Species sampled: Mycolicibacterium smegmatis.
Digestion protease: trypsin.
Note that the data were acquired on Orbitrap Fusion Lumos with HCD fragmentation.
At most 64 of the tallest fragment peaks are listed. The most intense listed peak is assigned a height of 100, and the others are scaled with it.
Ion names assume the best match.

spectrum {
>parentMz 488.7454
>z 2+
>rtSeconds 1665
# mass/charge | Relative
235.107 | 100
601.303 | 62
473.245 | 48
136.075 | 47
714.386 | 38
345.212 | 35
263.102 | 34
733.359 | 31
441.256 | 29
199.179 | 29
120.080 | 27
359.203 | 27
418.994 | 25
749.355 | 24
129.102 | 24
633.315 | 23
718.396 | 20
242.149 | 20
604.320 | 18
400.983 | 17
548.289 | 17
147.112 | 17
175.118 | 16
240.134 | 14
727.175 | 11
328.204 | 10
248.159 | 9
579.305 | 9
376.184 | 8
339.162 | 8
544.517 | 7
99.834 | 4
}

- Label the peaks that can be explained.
  y1 = 175.118, y3 = 359.203, y4 = 473.245, y5 = 601.303, y6 = 714.386, b2 = 263.102, b3 = 376.184, a2 = 235.107, int(LQ) = 242.149, imm(F) = 120.080

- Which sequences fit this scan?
  DFLQNPSR
Conf.: 99%

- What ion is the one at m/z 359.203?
  The peak at m/z 359.203 comes from y3, that is, the last 3 residues (PSR), charge 1+.

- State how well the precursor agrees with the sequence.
  Referenced to the computed m/z of 488.7460, the error is -1.2 ppm.

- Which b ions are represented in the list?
  b2 and b3.